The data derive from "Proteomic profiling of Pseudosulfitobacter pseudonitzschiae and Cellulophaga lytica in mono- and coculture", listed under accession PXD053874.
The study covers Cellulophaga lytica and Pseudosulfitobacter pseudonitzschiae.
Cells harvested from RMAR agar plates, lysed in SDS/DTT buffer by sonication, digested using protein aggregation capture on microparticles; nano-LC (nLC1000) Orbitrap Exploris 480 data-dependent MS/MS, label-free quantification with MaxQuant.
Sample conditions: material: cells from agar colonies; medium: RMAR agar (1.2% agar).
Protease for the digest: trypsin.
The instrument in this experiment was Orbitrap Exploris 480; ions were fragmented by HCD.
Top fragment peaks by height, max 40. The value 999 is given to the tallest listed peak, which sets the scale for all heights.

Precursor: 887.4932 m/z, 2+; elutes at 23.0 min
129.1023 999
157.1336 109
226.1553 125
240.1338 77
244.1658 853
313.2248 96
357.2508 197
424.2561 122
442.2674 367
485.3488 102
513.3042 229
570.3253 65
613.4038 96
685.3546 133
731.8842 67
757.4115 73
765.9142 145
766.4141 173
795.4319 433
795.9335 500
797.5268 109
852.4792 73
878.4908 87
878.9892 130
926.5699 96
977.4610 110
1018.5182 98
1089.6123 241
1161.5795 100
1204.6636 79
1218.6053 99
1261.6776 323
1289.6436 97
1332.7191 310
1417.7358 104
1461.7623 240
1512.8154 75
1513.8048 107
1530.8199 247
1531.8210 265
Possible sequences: {"ALKEAGDYEALQKLPK": "high, 99%"}
Theoretical neutral mass: 1772.9672 Da
Explained intensity: 91%
Cleavages seen: 12 of 15
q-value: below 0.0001
Taxon: Cellulophaga lytica
Observed mass: 1772.972 Da
Labelled peaks: 244.1658 (y2), 357.2508 (y3), 485.3488 (y4), 613.4038 (y5), 797.5268 (y7), 926.5699 (y8), 1204.6636 (y10), 1261.6776 (y11), 1332.7191 (y12), 1461.7623 (y13), 795.4319 (y14(2+)), 313.2248 (b3), 442.2674 (b4), 513.3042 (b5), 570.3253 (b6), 685.3546 (b7), 977.4610 (b9), 1161.5795 (b11), 1289.6436 (b12), 1417.7358 (b13), 1530.8199 (b14), 765.9142 (b14(2+)), 129.1023 (y1-18), 226.1553 (y2-18), 424.2561 (b4-18), 1512.8154 (b14-18), 1513.8048 (b14-17), 157.1336 (a2), 878.4908 (precursor-18(2+)), 766.4141 (b14(2+) M+1), 795.9335 (y14(2+) M+1), 878.9892 (precursor-18(2+) M+1), 1531.8210 (b14 M+1)